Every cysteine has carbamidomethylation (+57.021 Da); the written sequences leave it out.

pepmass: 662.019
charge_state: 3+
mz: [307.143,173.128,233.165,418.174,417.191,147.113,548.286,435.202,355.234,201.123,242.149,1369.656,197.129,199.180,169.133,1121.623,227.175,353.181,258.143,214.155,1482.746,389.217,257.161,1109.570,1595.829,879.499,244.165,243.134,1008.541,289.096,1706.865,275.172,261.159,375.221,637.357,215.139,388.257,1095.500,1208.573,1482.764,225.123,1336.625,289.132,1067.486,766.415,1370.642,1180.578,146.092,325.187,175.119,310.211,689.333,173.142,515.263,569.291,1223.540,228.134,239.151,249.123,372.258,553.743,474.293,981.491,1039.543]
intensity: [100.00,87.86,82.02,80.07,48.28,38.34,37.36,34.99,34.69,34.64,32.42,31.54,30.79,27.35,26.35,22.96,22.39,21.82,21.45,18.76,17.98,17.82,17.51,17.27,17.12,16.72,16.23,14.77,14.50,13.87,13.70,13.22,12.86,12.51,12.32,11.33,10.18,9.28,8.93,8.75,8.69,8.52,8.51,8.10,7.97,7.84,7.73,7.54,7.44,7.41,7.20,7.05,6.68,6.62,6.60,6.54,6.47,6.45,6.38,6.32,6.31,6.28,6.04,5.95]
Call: FIQLLSDQSDQSVLIQK plus a sodium ion in place of a proton (+21.982 Da), site not determined, high
Observed mass: 1983.035 Da
Annotated peaks: 233.165 a2; 147.113 y1; 355.234 int(IQL); 1369.656 y12; 258.143 y2-NH3; 1482.746 y13; 389.217 b3; 257.161 y2-H2O; 1595.829 y14; 1706.865 y15-NH3; 275.172 y2; 261.159 b2; 388.257 y3; 1039.543 y9

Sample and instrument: The sample analysed here came from Rattus norvegicus. Recorded for this sample: material: bone marrow mesenchymal stem cells (lysate); pull-down: anti-IPO7 antibody; extract: immunoprecipitate. Digest: trypsin. Instrument = Q Exactive. Peaks come from MaxQuant's processed lists, in which most multiply charged fragments are given as 1+.